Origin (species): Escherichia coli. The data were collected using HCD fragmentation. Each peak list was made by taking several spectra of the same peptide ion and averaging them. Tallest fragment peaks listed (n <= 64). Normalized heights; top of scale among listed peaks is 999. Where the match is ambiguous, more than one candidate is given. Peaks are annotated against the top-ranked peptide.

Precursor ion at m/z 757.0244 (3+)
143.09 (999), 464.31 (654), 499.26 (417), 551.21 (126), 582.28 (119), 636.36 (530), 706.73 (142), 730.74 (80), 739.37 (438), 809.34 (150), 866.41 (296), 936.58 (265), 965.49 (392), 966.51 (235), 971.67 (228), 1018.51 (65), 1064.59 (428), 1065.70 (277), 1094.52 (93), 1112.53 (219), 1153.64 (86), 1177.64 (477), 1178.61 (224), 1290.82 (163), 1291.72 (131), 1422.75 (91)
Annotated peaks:
636.36 → y5
866.41 → y7 +DD
965.49 → y8 +V
1177.64 → y10 +LV
ID: AVSDNDDMMILVVDDHPINR
Estimated probability: 60%